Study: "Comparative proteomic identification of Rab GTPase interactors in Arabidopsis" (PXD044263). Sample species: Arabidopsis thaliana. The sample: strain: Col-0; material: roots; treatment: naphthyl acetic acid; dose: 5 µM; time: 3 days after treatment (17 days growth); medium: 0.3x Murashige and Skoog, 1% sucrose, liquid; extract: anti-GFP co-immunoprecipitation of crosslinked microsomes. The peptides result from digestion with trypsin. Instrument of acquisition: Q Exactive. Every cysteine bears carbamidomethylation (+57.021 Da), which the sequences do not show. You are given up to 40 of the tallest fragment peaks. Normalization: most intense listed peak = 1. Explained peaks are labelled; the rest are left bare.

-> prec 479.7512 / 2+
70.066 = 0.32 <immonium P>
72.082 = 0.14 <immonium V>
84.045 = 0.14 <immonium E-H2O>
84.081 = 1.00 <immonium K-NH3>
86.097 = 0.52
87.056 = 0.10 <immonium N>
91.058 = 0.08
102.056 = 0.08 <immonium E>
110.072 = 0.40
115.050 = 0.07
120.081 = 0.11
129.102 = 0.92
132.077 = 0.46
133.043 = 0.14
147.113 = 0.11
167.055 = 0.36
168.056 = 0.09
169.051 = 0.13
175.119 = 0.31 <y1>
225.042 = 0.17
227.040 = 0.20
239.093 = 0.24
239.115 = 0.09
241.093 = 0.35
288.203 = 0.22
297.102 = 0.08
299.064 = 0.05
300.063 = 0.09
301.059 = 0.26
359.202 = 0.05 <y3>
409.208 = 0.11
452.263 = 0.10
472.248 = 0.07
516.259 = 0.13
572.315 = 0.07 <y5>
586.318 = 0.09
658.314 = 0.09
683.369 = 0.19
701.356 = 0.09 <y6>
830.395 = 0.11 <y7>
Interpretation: KEENVPSR
Certainty: 0.90
Molecular formula: C39H67N13O15
Calculated monoisotopic mass: 957.4880 Da
Error: -0.1 ppm
Share of listed intensity explained: 29%
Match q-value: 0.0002